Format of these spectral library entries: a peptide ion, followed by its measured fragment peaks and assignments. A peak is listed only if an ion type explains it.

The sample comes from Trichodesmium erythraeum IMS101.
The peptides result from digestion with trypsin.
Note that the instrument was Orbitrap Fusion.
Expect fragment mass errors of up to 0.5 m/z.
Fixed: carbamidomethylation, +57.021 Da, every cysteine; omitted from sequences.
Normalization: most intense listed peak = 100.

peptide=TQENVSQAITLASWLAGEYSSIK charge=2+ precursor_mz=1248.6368
(213.1 18) = b2-NH3+, (230.1 71) = b2+, (342.2 30) = b3-NH3+, (359.1 34) = b3+, (434.2 40) = y4+
(473.2 20) = b4+, (554.2 28) = b5-H2O+, (572.3 23) = b5+, (597.2 43) = y5+, (708.2 19) = y6-H2O+
(726.2 24) = y6+, (783.4 72) = y7+, (787.4 18) = b7+, (841.3 28) = b8-NH3+, (854.4 100) = y8+
(855.4 27) = y8+ 13C, (858.4 38) = b8+, (967.4 36) = y9+, (1240.6 37) = y11+, (1311.7 35) = y12+
(1312.7 33) = y12+ 13C, (1525.8 26) = y14+
Confidence: 99%

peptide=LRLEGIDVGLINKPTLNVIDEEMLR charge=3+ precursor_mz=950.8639
(512.2 11) = b4+, (677.3 30) = y5+, (779.4 10) = y13++ or b7-H2O+, (792.3 18) = y6+, (793.3 11) = y6+ 13C
(797.4 57) = b7+, (798.4 26) = b7+ 13C, (896.4 15) = b8+, (905.4 31) = y7+, (906.4 14) = y7+ 13C
(953.5 52) = b9+, (954.5 30) = b9+ 13C, (1004.5 15) = y8+, (1038.6 34) = a10+, (1066.6 62) = b10+
(1067.5 40) = b10+ 13C, (1118.5 23) = y9+, (1151.7 23) = a11+, (1179.5 35) = b11+, (1180.6 20) = b11+ 13C
(1231.5 17) = y10+, (1232.6 13) = y10+ 13C, (1293.7 24) = b12+, (1294.7 23) = b12+ 13C, (1332.6 11) = y11+
(1333.6 11) = y11+ 13C, (1411.6 11) = y12-H2O+, (1421.7 18) = b13+, (1422.8 16) = b13+ 13C, (1429.6 91) = y12+
(1430.7 100) = y12+ 13C
Confidence: 99%

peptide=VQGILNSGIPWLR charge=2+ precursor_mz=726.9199
(175.1 12) = y1+, (200.1 7) = a2+, (211.1 14) = b2-NH3+, (228.1 39) = b2+, (268.0 7) = b3-NH3+
(271.1 13) = y2-NH3+, (285.1 61) = b3+, (370.2 17) = a4+, (474.3 10) = y3+, (511.2 8) = b5+
(554.3 47) = y4-NH3+, (555.3 13) = y4-NH3+ 13C, (571.3 84) = y4+, (572.3 22) = y4+ 13C, (608.3 7) = b6-NH3+
(668.4 13) = y12-H2O++, (741.4 21) = y6+, (828.5 38) = y7+, (829.4 19) = y7+ 13C, (925.4 16) = y8-NH3+
(942.5 74) = y8+, (943.5 28) = y8+ 13C, (1055.5 100) = y9+, (1056.5 68) = y9+ 13C, (1168.6 16) = y10+
(1169.7 7) = y10+ 13C, (1225.6 42) = y11+
Confidence: 99%

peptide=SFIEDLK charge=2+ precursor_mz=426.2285
(120.1 11) = Imm-F, (129.1 24) = y1-H2O+, (147.1 39) = y1+, (207.1 100) = a2+, (217.1 6) = b2-H2O+
(235.1 14) = b2+, (242.1 10) = y2-H2O+, (243.2 13) = y2-NH3+, (260.1 61) = y2+, (357.1 10) = y3-H2O+
(358.1 64) = y3-NH3+, (359.2 13) = y3-NH3+ 13C, (375.2 18) = y3+, (504.2 20) = y4+, (617.3 40) = y5+
Confidence: 99%

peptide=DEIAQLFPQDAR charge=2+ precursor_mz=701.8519
(175.1 13) = y1+, (217.1 15) = a2+, (245.1 81) = b2+, (341.1 11) = b3-NH3+, (358.1 31) = b3+
(411.1 8) = b4-H2O+, (429.2 17) = b4+, (472.3 11) = y4-NH3+, (489.1 8) = y4+, (557.4 12) = b5+
(568.2 9) = y5-H2O+, (569.2 20) = y5-NH3+, (586.3 100) = y5+, (587.2 27) = y5+ 13C, (670.3 7) = b6+
(733.3 87) = y6+, (734.3 32) = y6+ 13C, (846.4 61) = y7+, (847.4 29) = y7+ 13C, (957.4 13) = y8-NH3+
(958.4 9) = y8-NH3+ 13C, (974.5 37) = y8+, (975.4 13) = y8+ 13C, (1045.5 47) = y9+, (1046.5 26) = y9+ 13C
Confidence: 99%

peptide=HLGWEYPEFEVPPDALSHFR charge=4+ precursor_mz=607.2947
(136.1 19) = Imm-Y, (175.2 7) = y1+, (223.2 6) = a2+, (251.1 13) = b2+, (322.1 5) = y2+
(459.2 5) = y3+, (471.7 27) = y8++, (494.2 12) = b4+, (520.2 100) = y9++, (546.3 15) = y4+
(547.1 5) = y4+ 13C, (595.3 7) = a5+, (602.2 11) = y15+++, (623.2 35) = b5+, (624.3 14) = b5+ 13C
(659.4 5) = y5+, (730.4 22) = y6+, (731.4 10) = y6+ 13C, (758.4 14) = a6+, (786.3 34) = b6+
(787.3 13) = b6+ 13C, (845.4 18) = y7+, (846.4 8) = y7+ 13C, (942.4 40) = y8+, (943.4 19) = y8+ 13C
(1012.4 8) = b8+, (1022.5 7) = y9-NH3+, (1039.5 52) = y9+, (1040.4 26) = y9+ 13C, (1138.5 6) = y10+
Confidence: 99%